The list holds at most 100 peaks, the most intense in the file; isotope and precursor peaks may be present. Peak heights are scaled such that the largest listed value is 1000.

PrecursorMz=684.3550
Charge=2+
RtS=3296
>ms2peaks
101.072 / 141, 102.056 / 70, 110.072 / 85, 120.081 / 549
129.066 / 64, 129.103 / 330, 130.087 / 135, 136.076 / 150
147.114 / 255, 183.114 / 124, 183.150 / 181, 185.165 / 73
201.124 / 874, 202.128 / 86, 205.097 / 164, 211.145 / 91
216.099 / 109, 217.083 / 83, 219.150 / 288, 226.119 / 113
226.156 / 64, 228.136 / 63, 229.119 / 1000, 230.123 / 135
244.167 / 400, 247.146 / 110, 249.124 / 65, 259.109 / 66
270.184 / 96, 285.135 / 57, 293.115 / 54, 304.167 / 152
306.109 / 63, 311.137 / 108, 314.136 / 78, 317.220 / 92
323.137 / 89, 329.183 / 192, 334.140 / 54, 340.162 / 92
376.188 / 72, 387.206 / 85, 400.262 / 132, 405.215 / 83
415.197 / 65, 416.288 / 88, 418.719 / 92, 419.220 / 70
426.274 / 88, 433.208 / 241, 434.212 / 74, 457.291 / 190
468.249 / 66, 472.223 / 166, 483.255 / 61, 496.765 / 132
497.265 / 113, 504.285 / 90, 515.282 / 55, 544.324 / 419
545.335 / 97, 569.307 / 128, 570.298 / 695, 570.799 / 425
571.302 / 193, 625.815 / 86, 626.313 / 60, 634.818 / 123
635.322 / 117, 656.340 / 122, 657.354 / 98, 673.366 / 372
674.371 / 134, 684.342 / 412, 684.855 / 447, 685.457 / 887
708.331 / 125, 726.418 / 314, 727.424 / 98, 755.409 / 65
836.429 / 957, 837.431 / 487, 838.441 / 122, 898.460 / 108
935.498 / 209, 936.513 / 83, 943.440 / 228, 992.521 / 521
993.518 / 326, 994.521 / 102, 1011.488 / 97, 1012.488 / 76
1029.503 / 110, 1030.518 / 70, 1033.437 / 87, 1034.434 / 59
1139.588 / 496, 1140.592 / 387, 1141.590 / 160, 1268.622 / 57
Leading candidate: VEFGVYESGPRK (confidence 0.98)
Mods: none | Molecular formula: C62H94N16O19 | Intensity explained: 62% | Backbone bonds with an ion: 9 of 11 | Protein: Phosphoinositide 3-kinase adapter protein 1 (PIK3AP1, Q6ZUJ8) | Protein positions: 689-700 | Taxon: Homo sapiens | Measured neutral mass: 1366.695 Da
Ion assignments:
- immonium E, 102.056
- immonium F, 120.081
- y1-18, 129.103
- y1-17, 130.087
- immonium Y, 136.076
- y1, 147.114
- a2, 201.124
- a2+i, 202.128
- int. FG, 205.097
- int. ES, 217.083
- b2, 229.119
- b2+i, 230.123
- int. YE, 293.115
- int. FGV, 304.167
- int. EFG, 334.140
- b3, 376.188
- a4, 405.215
- b4-18, 415.197
- y7^2, 418.719
- y7^2+i, 419.220
- b4, 433.208
- b4+i, 434.212
- y4, 457.291
- y8^2, 468.249
- y9^2, 496.765
- y9^2+i, 497.265
- y5, 544.324
- y10^2, 570.298
- y10^2+i, 570.799
- y10^2+2i, 571.302
- y11-18^2, 625.815
- y11-18^2+i, 626.313
- y11^2, 634.818
- y11^2+i, 635.322
- y6-17, 656.340
- y6, 673.366
- y6+i, 674.371
- y7, 836.429
- y7+i, 837.431
- y7+2i, 838.441
- y8, 935.498
- y9, 992.521
- y9+i, 993.518
- y9+2i, 994.521
- y10, 1139.588
- y10+i, 1140.592
- y10+2i, 1141.590
- y11, 1268.622

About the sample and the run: Origin (species): Homo sapiens. Sample details: method: Q Exactive, LC-MS/MS. enzyme=trypsin. Fragmentation used: HCD.